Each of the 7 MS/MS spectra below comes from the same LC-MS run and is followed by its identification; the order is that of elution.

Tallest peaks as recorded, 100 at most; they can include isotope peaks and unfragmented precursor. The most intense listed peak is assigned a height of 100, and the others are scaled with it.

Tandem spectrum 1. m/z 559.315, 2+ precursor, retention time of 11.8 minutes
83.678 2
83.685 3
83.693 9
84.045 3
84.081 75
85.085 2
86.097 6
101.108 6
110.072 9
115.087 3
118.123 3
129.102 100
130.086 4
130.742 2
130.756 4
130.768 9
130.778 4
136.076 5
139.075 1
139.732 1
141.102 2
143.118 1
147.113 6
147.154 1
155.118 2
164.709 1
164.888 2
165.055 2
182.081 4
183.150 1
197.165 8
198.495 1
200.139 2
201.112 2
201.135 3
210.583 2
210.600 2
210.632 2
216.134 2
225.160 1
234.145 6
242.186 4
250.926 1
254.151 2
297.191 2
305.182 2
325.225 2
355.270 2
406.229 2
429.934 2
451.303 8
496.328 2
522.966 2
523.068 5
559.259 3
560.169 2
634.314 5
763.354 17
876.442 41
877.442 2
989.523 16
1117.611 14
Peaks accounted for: y1 +K 147.113 | y2 +S 234.145 | y3 +A 305.182 | y4 +T 406.229 | y6 +NN 634.314 | y7 +E 763.354 | y8 +I 876.442 | y9 +I 989.523 | b2 +KI 242.186 | b3 +I 355.270 | y1-H2O 129.102 | y1-NH3 130.086 | y2-H2O 216.134 | b2-NH3 225.160 | a1 101.108 | Imm-E-H2O 84.045 | Imm-K-NH3 84.081 | Imm-L/I 86.097 | Imm-K-NH3+i 85.085 | y8+i 877.442
Likeliest peptide: KIIENNTASK - almost certain, 99%
Molecular formula: C47H84N14O17; Intensity explained: 69%; Protein: Probable ATP-dependent RNA helicase DDX60 (DDX60, Q8IY21)

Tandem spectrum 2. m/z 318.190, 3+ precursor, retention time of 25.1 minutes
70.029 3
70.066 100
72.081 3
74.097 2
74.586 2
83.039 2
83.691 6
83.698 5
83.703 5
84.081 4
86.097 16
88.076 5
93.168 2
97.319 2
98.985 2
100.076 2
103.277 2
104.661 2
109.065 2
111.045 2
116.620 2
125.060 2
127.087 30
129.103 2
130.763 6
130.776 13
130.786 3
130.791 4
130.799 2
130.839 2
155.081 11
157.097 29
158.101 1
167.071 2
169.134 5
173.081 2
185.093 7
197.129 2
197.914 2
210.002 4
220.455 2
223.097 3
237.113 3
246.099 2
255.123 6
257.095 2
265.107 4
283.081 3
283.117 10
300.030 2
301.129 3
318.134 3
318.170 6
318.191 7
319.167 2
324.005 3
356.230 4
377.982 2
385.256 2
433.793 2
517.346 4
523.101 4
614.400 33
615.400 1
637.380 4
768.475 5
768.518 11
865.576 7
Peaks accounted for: y4 517.346 | y5 +P 614.400 | y6²⁺ +P 356.230 | y7 +G 768.475 | b2 +SP 185.093 | a2 157.097 | p³⁺ 318.191 | internal PG-CO 127.087 | internal PG 155.081 | Imm-P 70.066 | Imm-K-NH3 84.081 | Imm-L/I 86.097 | a2+i 158.101 | y5+i 615.400
Likeliest peptide: SPGPPTRKL - highly likely, 95%
Molecular formula: C42H73N13O12; Intensity explained: 57%

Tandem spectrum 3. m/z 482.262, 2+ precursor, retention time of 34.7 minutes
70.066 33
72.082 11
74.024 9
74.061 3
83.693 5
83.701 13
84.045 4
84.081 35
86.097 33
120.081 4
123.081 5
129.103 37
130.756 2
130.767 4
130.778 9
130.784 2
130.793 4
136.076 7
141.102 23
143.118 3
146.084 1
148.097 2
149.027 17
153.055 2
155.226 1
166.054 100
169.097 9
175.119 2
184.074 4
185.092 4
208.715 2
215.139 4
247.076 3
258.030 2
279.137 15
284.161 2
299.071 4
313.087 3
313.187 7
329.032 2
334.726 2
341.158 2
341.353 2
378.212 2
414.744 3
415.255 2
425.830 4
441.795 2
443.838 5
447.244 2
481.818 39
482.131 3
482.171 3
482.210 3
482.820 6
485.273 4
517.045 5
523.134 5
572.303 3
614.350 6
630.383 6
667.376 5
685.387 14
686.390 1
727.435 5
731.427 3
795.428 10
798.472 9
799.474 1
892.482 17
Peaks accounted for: y1 +M[+15.9949] 166.054 | y2 +I 279.137 | y7 795.428 | y8 +P 892.482 | b2 +AP 169.097 | b5 +SKT 485.273 | b6 +S 572.303 | b7 +L 685.387 | b8 +I 798.472 | y2-CH4SO 215.139 | y4-CH4SO 415.255 | y7-CH4SO 731.427 | b7-H2O 667.376 | a2 141.102 | internal PS 185.092 | internal PSK 313.187 | internal PSKTSL 614.350 | Imm-P 70.066 | Imm-T 74.061 | Imm-K-NH3 84.081 | Imm-L/I 86.097 | b7+i 686.390 | b8+i 799.474
Likeliest peptide: APSKTSLIM[+15.9949] - almost certain, 99%
Molecular formula: C41H74N10O14S; Intensity explained: 56%; Protein: Forkhead box protein P1 (FOXP1, Q9H334)

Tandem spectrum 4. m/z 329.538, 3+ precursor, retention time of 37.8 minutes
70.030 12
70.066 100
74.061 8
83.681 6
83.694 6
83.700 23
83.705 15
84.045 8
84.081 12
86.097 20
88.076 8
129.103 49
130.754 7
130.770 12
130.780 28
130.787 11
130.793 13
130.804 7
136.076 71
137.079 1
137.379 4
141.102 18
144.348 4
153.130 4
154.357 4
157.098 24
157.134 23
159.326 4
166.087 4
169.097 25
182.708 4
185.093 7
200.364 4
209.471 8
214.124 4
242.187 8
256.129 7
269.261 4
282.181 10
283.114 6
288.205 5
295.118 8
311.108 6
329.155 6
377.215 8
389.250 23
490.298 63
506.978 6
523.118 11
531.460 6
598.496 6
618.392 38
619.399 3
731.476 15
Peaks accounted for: y2 +RL 288.205 | y3 +T 389.250 | y4 +T 490.298 | y5 +K 618.392 | y6 +L 731.476 | b2 +SP 185.093 | b3 +A 256.129 | a2 157.098 | internal PAL 282.181 | Imm-P 70.066 | Imm-T 74.061 | Imm-K-NH3 84.081 | Imm-L/I 86.097 | y5+i 619.399
Likeliest peptide: SPALKTTRL - almost certain, 99%
Molecular formula: C43H79N13O13; Intensity explained: 42%; Protein: Centrosomal protein of 170 kDa (CEP170, Q5SW79)

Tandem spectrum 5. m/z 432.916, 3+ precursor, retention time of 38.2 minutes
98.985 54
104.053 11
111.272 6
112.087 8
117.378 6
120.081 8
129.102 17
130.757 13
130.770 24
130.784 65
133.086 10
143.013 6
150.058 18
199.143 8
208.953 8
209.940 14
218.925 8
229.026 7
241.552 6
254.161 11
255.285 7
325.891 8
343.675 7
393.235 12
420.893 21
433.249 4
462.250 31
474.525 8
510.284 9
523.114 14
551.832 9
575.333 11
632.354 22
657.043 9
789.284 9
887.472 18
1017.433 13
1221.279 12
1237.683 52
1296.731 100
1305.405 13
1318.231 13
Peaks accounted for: y1 +M 150.058 | y4 +GRV 462.250 | y5 +L 575.333 | y6 +G 632.354 | y9 +PGT 887.472 | b2 +RP 254.161 | b3-NH3 393.235 | p 1296.731 | Imm-M 104.053 | Imm-R-NH3 112.087
Likeliest peptide: RPRPGTGLGRVM - almost certain, 99%
Molecular formula: C54H97N21O14S; Intensity explained: 34%; Protein: Transmembrane emp24 domain-containing protein 9 (TMED9, Q9BVK6)

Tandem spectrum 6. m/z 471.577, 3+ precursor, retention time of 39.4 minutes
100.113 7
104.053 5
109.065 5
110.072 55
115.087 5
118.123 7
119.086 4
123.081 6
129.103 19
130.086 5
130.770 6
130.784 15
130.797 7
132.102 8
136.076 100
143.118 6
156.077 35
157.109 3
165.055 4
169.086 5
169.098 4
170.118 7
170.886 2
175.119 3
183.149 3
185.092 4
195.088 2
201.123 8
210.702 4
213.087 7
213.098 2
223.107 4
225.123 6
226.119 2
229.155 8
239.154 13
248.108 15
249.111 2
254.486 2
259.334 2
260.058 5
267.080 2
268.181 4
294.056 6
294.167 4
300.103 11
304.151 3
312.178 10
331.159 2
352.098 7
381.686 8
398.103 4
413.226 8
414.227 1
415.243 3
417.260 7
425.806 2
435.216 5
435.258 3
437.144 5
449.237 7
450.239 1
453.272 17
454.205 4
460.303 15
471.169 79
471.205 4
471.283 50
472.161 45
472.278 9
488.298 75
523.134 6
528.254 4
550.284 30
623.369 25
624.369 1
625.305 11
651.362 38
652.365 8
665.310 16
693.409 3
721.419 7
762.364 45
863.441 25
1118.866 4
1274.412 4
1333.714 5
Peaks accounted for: y1 +H 156.077 | y2 +R 312.178 | y3 +H 449.237 | y3²⁺ 225.123 | y4 +T 550.284 | y5 +D 665.310 | y6 +P 762.364 | y6²⁺ 381.686 | b3 +RLF 417.260 | b4 +A 488.298 | b5 +Y 651.362 | b7 +PD 863.441 | y2-H2O 294.167 | a4 460.303 | a5 623.369 | internal PD-CO 185.092 | internal PD 213.087 | Imm-H 110.072 | Imm-Y 136.076 | y3+i 450.239 | a5+i 624.369 | b5+i 652.365
Likeliest peptide: RLFAYPDTHRH - almost certain, 99%
Molecular formula: C64H93N21O16; Intensity explained: 50%

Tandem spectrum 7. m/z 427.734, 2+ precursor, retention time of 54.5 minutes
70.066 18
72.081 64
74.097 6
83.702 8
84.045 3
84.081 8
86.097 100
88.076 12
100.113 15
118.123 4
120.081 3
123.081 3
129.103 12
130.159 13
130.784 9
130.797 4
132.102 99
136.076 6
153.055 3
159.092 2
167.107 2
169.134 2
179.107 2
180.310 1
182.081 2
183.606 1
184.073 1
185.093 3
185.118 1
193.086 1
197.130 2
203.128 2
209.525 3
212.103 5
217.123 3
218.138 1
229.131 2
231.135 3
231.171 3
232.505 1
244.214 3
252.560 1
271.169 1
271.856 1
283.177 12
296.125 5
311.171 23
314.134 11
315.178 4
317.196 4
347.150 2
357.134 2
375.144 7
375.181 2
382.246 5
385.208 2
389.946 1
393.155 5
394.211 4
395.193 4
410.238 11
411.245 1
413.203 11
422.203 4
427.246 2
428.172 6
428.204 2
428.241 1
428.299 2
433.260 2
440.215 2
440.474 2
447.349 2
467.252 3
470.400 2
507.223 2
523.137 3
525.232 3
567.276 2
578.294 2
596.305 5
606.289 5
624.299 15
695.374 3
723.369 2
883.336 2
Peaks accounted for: y1 +L 132.102 | y2 +V 231.171 | b2 +VP 197.130 | b4 +SE 413.203 | b6 +PG 567.276 | b7 +G 624.299 | b8 +V 723.369 | b4-H2O 395.193 | b7-H2O 606.289 | a2 169.134 | a4 385.208 | a7 596.305 | a8 695.374 | internal PS 185.093 | internal PGG 212.103 | internal PSE-H2O 296.125 | internal PGGV 311.171 | internal PSE 314.134 | internal PSEPGG 525.232 | Imm-P 70.066 | Imm-V 72.081 | Imm-E-H2O 84.045 | Imm-L/I 86.097
Likeliest peptide: VPSEPGGVL - highly likely, 95%
Molecular formula: C38H63N9O13; Intensity explained: 62%; Protein: Tyrosine-protein phosphatase non-receptor type 6 (PTPN6, P29350)

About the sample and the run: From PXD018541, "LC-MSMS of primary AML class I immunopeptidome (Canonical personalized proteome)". Sampled organism(s): Homo sapiens. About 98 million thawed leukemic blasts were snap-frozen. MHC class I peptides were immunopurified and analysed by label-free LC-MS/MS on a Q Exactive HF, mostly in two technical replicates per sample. Conditions of this sample: material: leukemic blasts; clinical group: acute myeloid leukemia; extract: MHC class I peptides. These are peptides measured without any protease digest. These spectra were measured on Q Exactive HF.